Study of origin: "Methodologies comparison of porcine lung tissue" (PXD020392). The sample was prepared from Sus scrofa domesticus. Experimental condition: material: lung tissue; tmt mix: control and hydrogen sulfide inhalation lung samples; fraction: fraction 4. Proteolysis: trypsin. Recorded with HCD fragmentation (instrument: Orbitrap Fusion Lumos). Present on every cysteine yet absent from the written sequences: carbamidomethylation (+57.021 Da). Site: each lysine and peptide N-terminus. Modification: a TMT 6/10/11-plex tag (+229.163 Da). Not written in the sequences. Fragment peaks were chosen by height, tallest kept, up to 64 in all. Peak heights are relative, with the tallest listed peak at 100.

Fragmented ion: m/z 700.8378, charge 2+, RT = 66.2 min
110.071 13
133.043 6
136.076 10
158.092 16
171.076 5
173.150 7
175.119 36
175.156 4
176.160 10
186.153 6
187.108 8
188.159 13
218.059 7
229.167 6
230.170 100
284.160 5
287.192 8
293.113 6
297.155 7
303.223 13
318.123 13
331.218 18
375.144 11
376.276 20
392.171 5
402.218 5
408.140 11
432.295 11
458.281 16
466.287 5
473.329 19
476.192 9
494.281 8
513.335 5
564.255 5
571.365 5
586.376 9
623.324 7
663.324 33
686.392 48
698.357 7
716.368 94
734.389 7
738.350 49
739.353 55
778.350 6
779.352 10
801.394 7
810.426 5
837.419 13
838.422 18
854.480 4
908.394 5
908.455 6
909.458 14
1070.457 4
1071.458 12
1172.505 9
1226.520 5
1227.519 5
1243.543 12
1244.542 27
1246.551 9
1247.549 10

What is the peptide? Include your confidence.
1) TYEDVATGCR (confidence 0.99)

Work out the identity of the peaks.
imm(C(cam)) at 133.043; imm(Y) at 136.076; y1-NH3 at 158.092; y1 at 175.119; tag ion at 230.170; a1 at 303.223; y2-NH3 at 318.123; b1 at 331.218; y3-NH3 at 375.144; y3 at 392.171; int(YED) at 408.140; a2 at 466.287; y4-NH3 at 476.192; b2 at 494.281; y5 at 564.255; b3 at 623.324; y6 at 663.324; b4 at 738.350; y7 at 778.350; b5 at 837.419; b6 at 908.455; y9 at 1070.457

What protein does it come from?
Laminin subunit beta-3 (A0A8D0PQX7), residues 524 to 533; number of other genes with the same peptide: 15.

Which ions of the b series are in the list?
b1, b2, b3, b4, b5 and b6.